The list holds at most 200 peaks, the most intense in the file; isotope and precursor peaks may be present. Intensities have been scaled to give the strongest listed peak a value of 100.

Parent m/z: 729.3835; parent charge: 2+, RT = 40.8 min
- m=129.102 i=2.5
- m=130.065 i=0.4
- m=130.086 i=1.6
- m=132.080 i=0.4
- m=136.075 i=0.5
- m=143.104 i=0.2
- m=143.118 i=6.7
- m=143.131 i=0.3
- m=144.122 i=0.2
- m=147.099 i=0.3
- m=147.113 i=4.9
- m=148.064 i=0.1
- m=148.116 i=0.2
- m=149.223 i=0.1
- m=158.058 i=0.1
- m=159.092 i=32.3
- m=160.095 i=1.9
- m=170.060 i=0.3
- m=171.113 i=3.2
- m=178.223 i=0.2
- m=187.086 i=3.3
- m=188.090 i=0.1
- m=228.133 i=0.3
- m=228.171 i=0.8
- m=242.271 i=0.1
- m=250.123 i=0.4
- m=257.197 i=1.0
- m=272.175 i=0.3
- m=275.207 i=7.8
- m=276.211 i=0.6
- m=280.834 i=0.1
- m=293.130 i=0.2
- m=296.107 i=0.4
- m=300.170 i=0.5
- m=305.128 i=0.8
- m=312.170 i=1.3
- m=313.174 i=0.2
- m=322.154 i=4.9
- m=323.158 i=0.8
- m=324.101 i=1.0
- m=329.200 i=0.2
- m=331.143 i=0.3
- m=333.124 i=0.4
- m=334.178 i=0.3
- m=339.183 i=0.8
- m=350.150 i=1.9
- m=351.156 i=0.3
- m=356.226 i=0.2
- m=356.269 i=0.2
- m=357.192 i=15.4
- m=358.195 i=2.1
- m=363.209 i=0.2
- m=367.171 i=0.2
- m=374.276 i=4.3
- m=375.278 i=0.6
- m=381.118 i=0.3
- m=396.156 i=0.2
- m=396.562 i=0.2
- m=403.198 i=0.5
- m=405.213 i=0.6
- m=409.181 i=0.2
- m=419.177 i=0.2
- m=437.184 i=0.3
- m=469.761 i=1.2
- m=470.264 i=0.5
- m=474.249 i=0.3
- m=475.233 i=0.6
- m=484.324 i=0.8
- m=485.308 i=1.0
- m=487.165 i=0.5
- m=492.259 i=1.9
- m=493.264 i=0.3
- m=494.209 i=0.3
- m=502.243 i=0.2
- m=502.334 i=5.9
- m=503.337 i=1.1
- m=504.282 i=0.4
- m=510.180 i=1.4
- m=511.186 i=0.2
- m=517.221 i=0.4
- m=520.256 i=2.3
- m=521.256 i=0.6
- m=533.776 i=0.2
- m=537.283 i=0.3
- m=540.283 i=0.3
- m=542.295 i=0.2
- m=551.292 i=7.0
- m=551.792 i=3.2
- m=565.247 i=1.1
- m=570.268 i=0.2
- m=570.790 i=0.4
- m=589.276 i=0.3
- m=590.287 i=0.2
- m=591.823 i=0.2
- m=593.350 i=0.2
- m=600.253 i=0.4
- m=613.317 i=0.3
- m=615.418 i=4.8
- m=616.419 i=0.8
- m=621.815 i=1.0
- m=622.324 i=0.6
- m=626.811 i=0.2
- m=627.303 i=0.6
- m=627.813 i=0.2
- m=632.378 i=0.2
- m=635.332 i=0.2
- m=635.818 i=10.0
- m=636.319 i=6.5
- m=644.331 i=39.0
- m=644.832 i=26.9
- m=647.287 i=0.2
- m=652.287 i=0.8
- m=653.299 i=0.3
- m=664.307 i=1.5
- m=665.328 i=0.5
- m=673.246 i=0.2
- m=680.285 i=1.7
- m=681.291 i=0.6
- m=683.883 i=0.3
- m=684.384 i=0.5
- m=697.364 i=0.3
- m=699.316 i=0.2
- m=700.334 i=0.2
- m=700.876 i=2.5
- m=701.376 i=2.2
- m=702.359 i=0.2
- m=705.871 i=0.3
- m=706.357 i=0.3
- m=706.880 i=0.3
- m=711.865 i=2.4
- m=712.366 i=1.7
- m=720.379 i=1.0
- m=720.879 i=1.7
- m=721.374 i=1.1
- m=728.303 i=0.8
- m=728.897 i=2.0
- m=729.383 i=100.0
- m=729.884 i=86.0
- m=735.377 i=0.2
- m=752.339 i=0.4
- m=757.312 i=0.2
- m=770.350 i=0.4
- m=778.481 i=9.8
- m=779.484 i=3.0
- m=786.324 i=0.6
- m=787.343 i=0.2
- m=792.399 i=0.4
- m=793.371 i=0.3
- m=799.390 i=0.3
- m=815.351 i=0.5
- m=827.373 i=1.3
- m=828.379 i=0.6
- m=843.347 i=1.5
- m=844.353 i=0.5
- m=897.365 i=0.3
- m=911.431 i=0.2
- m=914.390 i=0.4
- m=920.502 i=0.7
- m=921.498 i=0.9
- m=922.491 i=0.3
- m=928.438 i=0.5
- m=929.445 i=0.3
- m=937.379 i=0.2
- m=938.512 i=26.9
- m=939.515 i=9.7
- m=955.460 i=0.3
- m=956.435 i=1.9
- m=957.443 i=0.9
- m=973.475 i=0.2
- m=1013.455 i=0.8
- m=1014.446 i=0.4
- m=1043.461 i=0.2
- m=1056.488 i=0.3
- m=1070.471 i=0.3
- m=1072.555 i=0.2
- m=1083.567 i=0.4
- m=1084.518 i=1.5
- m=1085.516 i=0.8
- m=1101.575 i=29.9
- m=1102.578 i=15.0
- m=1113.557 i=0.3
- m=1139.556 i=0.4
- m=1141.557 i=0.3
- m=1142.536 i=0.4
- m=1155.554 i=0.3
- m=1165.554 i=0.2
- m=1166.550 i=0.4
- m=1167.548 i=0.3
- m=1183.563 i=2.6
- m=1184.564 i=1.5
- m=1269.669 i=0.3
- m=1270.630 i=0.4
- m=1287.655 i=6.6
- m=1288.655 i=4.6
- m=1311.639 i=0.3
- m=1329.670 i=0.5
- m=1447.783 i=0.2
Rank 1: GLWYC[Carbamidomethyl]YLQVKK [0.99]
Mods: carbamidomethylation on C5
Precursor error: -0.9 ppm
Explained intensity: 92%
Backbone bonds with an ion: 10 of 10
Neutral mass: 1456.752 Da
Explained peaks:
129.102 → y1-H2O
130.086 → y1-NH3
136.075 → imm(Y)
143.118 → a2
144.122 → a2 iso1
147.113 → y1
148.116 → y1 iso1
159.092 → imm(W)
160.095 → imm(W) iso1
171.113 → b2
228.133 → internal-QV
228.171 → internal-VK
257.197 → y2-H2O
272.175 → internal-LW-CO
275.207 → y2
276.211 → y2 iso1
296.107 → internal-YC[Carbamidomethyl]-CO
300.170 → internal-LW
322.154 → internal-WY-CO
323.158 → internal-WY-CO iso1
324.101 → internal-YC[Carbamidomethyl]
329.200 → a3
339.183 → b3-H2O
350.150 → internal-WY
351.156 → internal-WY iso1
357.192 → b3
358.195 → b3 iso1
374.276 → y3
375.278 → y3 iso1
405.213 → internal-YLQ
437.184 → internal-C[Carbamidomethyl]YL
469.761 → y7^2+
470.264 → y7^2+ iso1
484.324 → y4-H2O
485.308 → y4-NH3
487.165 → internal-YC[Carbamidomethyl]Y
492.259 → a4
493.264 → a4 iso1
502.243 → b4-H2O
502.334 → y4
503.337 → y4 iso1
504.282 → internal-YLQV
510.180 → internal-WYC[Carbamidomethyl]
511.186 → internal-WYC[Carbamidomethyl] iso1
520.256 → b4
521.256 → b4 iso1
551.292 → y8^2+
551.792 → y8^2+ iso1
565.247 → internal-C[Carbamidomethyl]YLQ
600.253 → internal-YC[Carbamidomethyl]YL
615.418 → y5
616.419 → y5 iso1
635.818 → y9-NH3^2+
636.319 → y9-NH3^2+ iso1
644.331 → y9^2+
644.832 → y9^2+ iso1
652.287 → a5
673.246 → internal-WYC[Carbamidomethyl]Y
680.285 → b5
681.291 → b5 iso1
700.876 → y10^2+
701.376 → y10^2+ iso1
720.379 → prec-H2O^2+
720.879 → prec-H2O^2+ iso1
729.383 → prec^2+
729.884 → prec^2+ iso1
778.481 → y6
779.484 → y6 iso1
815.351 → a6
843.347 → b6
844.353 → b6 iso1
928.438 → a7
929.445 → a7 iso1
938.512 → y7
939.515 → y7 iso1
956.435 → b7
957.443 → b7 iso1
1101.575 → y8
1102.578 → y8 iso1
1165.554 → b9-H2O
1166.550 → b9-H2O iso1
1167.548 → b9-H2O iso2
1183.563 → b9
1184.564 → b9 iso1
1270.630 → y9-NH3
1287.655 → y9
1288.655 → y9 iso1

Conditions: The sample: run type: standard. Precursor fragmentation: HCD. The sample consists of synthetic peptides.